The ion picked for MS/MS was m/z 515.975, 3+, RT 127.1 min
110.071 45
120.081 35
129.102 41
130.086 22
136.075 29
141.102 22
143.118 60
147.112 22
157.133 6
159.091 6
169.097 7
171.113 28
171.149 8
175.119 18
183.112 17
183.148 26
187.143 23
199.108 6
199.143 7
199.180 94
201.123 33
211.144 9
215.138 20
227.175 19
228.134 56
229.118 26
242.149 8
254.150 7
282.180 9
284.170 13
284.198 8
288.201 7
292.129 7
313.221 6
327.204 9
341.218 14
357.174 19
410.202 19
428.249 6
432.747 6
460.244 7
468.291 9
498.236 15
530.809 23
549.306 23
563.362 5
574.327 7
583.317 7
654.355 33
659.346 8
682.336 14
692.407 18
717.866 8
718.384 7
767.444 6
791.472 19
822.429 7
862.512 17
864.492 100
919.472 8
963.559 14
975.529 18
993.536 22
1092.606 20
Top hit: LLGAVVEPLADIAHK 0.90
Formula: C71H120N18O20
Explained intensity: 47%
Bonds covered: 11 of 14
Labelled peaks:
110.071 45 immonium H
120.081 35 unassigned
129.102 41 y1-H2O
130.086 22 y1-NH3
136.075 29 unassigned
141.102 22 unassigned
143.118 60 unassigned
147.112 22 y1
157.133 6 unassigned
159.091 6 unassigned
169.097 7 unassigned
171.113 28 unassigned
171.149 8 unassigned
175.119 18 unassigned
183.112 17 unassigned
183.148 26 unassigned
187.143 23 unassigned
199.108 6 unassigned
199.143 7 unassigned
199.180 94 a2
201.123 33 unassigned
211.144 9 unassigned
215.138 20 unassigned
227.175 19 b2
228.134 56 internal-GAV
229.118 26 unassigned
242.149 8 internal-LGA
254.150 7 unassigned
282.180 9 internal-PLA
284.170 13 y2
284.198 8 b3
288.201 7 unassigned
292.129 7 unassigned
313.221 6 unassigned
327.204 9 internal-GAVV
341.218 14 internal-LGAV
357.174 19 unassigned
410.202 19 unassigned
428.249 6 unassigned
432.747 6 y8^2
460.244 7 unassigned
468.291 9 y4
498.236 15 unassigned
530.809 23 unassigned
549.306 23 unassigned
563.362 5 unassigned
574.327 7 unassigned
583.317 7 y5
654.355 33 y6
659.346 8 unassigned
682.336 14 unassigned
692.407 18 unassigned
717.866 8 unassigned
718.384 7 unassigned
767.444 6 y7
791.472 19 unassigned
822.429 7 unassigned
862.512 17 unassigned
864.492 100 y8
919.472 8 unassigned
963.559 14 unassigned
975.529 18 y9-H2O
993.536 22 y9
1092.606 20 y10

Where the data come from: Sample species: Saccharomyces cerevisiae. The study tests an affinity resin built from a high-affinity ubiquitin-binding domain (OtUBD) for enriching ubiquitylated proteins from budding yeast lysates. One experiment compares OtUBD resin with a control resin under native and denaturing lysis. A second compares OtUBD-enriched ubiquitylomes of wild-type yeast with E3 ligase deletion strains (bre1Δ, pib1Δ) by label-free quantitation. Sample details: material: whole cell lysate, affinity pulldown eluate; medium: YPD; time: mid-exponential phase. Digestion: trypsin. Instrument: Q Exactive.